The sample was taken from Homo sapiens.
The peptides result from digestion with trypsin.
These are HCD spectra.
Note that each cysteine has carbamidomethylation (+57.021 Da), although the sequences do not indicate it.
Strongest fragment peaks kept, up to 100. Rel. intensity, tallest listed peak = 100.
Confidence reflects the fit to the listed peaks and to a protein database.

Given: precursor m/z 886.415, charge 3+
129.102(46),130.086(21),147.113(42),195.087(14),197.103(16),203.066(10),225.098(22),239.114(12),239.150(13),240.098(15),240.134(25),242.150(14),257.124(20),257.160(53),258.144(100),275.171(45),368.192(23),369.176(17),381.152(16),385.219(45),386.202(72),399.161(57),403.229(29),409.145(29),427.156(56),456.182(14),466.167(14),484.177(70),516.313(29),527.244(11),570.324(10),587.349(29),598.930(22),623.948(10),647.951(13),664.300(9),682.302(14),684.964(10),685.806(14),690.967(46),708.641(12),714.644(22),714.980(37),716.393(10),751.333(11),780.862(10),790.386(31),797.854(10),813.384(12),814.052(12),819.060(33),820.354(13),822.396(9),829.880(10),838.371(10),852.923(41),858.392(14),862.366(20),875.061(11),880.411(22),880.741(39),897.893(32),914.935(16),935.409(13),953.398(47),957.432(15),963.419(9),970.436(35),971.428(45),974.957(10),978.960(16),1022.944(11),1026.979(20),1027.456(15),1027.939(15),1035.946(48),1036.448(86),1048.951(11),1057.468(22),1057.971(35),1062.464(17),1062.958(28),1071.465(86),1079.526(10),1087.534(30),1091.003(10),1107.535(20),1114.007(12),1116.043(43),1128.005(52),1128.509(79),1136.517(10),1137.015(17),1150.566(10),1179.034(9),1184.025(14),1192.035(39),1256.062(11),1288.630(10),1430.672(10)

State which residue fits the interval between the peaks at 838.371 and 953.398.
For a gap of 115.027, the match is aspartate (D), with residue mass 115.027.

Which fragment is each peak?
129.10 y1-H2O, 130.09 y1-NH3, 147.11 y1, 195.09 int. HG, 197.10 int. SH-CO, 203.07 b2, 225.10 int. SH, 242.15 int. LQ, 257.12 int. QQ, 257.16 y2-H2O, 258.14 y2-NH3, 275.17 y2, 385.22 y3-H2O, 386.20 y3-NH3, 399.16 a4, 403.23 y3, 409.15 b4-H2O, 427.16 b4, 456.18 a5, 466.17 b5-H2O, 484.18 b5, 516.31 y4, 527.24 int. PKEDG, 570.32 y5-NH3, 587.35 y5, 685.81 b13(2+), 716.39 y6, 797.85 b15(2+), 819.06 y22(3+), 820.35 b8-H2O, 838.37 b8, 852.92 y15(2+), 862.37 b16(2+), 880.41 parent-H2O(3+), 880.74 parent-NH3(3+), 897.89 b17(2+), 953.40 b9, 971.43 b18(2+), 974.96 y17(2+), 1035.95 b19(2+), 1036.45 b19(2+)+i, 1062.46 b20-H2O(2+), 1062.96 b20-NH3(2+), 1071.47 b20(2+), 1087.53 y19(2+), 1107.54 y20-NH3(2+), 1116.04 y20(2+), 1128.01 b21(2+), 1128.51 b21(2+)+i, 1150.57 y10, 1192.04 b22(2+), 1256.06 b23(2+)

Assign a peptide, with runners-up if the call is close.
SDSHGPKEDGGFRHSEAFEALQQK
ID confidence: very high